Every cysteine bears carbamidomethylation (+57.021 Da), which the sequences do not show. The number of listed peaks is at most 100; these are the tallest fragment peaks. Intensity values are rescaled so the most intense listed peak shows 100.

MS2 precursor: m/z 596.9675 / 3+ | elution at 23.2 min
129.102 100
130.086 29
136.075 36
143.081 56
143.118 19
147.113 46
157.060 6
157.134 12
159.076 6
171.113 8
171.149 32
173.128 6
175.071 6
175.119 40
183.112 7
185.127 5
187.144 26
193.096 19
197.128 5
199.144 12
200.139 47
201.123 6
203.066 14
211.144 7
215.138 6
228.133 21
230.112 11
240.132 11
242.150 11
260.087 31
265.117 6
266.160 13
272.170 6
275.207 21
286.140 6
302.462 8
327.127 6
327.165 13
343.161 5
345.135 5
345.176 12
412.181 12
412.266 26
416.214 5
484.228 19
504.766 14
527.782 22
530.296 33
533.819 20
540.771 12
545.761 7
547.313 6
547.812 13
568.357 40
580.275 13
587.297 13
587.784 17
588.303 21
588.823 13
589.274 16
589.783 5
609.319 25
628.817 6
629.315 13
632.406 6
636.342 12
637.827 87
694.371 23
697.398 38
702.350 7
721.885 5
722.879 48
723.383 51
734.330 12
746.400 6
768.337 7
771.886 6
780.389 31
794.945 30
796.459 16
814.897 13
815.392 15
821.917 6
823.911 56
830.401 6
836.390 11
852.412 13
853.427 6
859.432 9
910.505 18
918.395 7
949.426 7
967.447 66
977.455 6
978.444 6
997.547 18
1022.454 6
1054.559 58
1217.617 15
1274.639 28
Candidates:
- AASDGLGYGSNVEGVHKK, probability 99%
Modified residues: none
Ions assigned:
y1-H2O: 129.102
y1-NH3: 130.086
immonium Y: 136.075
b2: 143.081
internal-GL-CO: 143.118
y1: 147.113
internal-AS: 159.076
internal-GL: 171.113
internal-SD-CO: 175.071
internal-SD: 203.066
internal-GLG: 228.133
b3: 230.112
internal-SDG: 260.087
internal-HK: 266.160
y2: 275.207
internal-DGL: 286.140
b4-H2O: 327.127
internal-NVE: 343.161
b4: 345.135
y3: 412.266
y10²⁺: 527.782
y5: 568.357
y11²⁺: 609.319
y12-H2O²⁺: 628.817
y12-NH3²⁺: 629.315
y12²⁺: 637.827
y13²⁺: 694.371
y6: 697.398
y14²⁺: 722.879
y14²⁺ isotope: 723.383
y15-NH3²⁺: 771.886
y15²⁺: 780.389
y7: 796.459
y16-H2O²⁺: 814.897
y16-NH3²⁺: 815.392
y16²⁺: 823.911
y17²⁺: 859.432
y8: 910.505
y9: 997.547
y10: 1054.559
y11: 1217.617
y12: 1274.639

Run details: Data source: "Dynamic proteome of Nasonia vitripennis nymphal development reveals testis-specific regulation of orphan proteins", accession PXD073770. Derived from Nasonia vitripennis. The enzyme used for digestion was trypsin. Which instrument? Q Exactive HF.